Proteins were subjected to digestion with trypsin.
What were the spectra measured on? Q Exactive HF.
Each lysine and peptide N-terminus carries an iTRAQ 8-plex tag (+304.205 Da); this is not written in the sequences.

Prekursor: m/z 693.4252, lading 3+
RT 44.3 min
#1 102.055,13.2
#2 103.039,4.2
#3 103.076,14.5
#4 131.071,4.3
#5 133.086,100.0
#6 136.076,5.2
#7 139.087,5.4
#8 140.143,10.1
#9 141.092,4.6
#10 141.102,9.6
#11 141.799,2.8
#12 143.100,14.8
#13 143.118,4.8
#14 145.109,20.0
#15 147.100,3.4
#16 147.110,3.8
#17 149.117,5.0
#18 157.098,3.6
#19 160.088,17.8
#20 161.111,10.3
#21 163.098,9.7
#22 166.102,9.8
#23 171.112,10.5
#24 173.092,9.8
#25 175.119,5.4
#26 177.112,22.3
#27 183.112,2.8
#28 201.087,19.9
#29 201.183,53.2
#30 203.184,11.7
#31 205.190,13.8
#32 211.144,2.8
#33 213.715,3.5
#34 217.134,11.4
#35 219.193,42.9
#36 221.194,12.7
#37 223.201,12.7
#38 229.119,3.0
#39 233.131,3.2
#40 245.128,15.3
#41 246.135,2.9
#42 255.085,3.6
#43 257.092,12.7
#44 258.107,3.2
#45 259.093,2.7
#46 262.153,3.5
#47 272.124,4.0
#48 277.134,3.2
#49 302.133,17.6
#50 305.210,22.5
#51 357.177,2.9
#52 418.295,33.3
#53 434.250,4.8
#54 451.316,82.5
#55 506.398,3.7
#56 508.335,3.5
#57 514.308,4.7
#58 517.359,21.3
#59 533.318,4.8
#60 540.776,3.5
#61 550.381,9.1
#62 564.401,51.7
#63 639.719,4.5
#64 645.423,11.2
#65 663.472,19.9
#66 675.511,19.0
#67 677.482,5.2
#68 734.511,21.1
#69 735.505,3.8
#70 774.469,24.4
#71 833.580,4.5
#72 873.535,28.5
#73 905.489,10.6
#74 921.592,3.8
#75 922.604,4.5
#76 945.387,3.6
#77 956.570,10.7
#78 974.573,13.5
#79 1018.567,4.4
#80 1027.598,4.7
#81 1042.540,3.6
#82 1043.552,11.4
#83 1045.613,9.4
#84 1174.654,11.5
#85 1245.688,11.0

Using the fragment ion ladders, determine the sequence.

The precursor appears at m/z 693.4252 with charge 3+; its neutral mass is 2077.254 Da.

y series, read from the C-terminus, starting from water plus a proton (19.018):
y1 451.316: +432.298 = K(+304.21)
y2 564.401: +113.085 = L/I
y3 663.472: +99.071 = V
y4 734.511: +71.039 = A
y5 833.580: +99.069 = V
How far from the last y ion to MH+? 1244.68 = residues not identified by this step

Reading from the N-terminal end, the b series starts at a proton (1.007):
b1 418.295: +417.288 = L/I with the terminal +304.21
b2 517.359: +99.064 = V
b3 645.423: +128.064 = Q
b4 774.469: +129.046 = E
b5 873.535: +99.066 = V
b6 974.573: +101.038 = T
b7 1045.613: +71.040 = A
b8 1174.654: +129.041 = E
b9 1245.688: +71.034 = A

Result: IVQEVTAEAVAVLK, 2077.261 Da (calculated). The steps do not tell L from I, so the letters chosen there are not shown by the ladders.

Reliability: high, 99%
Annotated peaks: 451.32 -> y1 | 564.40 -> y2 | 418.30 -> b1 | 873.54 -> b5 | 774.47 -> b4 | 305.21 -> tag ion | 517.36 -> b2 | 734.51 -> y4 | 663.47 -> y3 | 302.13 -> TAE internal | 974.57 -> b6 | 102.06 -> Imm-E | 1174.65 -> b8 | 645.42 -> b3 | 1245.69 -> b9 | 956.57 -> b6-H2O | 1045.61 -> b7 | 1027.60 -> b7-H2O | 833.58 -> y5 | 272.12 -> AEA internal | 508.34 -> y7-H2O^2+ | 357.18 -> VQE internal